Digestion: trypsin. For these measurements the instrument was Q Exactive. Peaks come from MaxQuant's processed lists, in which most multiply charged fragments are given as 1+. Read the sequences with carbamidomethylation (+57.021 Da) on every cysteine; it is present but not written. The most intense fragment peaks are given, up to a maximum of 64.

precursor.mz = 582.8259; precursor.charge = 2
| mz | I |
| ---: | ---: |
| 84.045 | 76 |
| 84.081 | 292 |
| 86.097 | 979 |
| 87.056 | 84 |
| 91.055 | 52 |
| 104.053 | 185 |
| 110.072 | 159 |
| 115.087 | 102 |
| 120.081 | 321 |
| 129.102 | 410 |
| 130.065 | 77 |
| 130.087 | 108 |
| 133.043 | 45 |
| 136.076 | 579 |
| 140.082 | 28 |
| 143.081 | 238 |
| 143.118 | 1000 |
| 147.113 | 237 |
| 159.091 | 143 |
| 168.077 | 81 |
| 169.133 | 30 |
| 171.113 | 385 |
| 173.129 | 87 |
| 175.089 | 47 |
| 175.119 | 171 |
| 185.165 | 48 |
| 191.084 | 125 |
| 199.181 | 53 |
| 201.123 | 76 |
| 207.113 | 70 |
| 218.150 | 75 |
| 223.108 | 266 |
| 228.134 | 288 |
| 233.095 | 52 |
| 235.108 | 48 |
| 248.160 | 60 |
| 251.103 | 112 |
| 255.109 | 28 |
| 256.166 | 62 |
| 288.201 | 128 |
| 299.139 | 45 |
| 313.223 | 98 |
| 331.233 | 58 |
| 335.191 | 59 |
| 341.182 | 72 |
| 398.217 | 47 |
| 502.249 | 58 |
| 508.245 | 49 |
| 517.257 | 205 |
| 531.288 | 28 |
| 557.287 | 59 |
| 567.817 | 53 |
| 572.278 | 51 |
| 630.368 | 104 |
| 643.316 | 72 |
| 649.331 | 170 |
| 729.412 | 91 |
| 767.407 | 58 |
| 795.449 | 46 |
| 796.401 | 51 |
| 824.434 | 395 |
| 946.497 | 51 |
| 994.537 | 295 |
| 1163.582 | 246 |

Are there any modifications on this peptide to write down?
No, none to report.

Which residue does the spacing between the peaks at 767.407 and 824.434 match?
The interval measures 57.027 and matches glycine (G), residue mass 57.021.

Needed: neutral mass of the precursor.
Computed: 1163.637 Da. Method: (m/z − 1.00728) × 2.

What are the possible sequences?
1. AVGIGGTFMIAK	99%

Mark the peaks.
| m/z | ion |
|---|---|
| 84.08 | imm K-NH3 |
| 86.10 | imm L/I |
| 104.05 | imm M |
| 120.08 | imm F |
| 129.10 | y1-H2O |
| 130.09 | y1-NH3 |
| 143.12 | a2 |
| 147.11 | y1 |
| 171.11 | b2 |
| 201.12 | y2-NH3 |
| 218.15 | y2 |
| 228.13 | b3 |
| 313.22 | y3-H2O |
| 331.23 | y3 |
| 767.41 | y7 |
| 824.43 | y8 |
| 994.54 | y10 |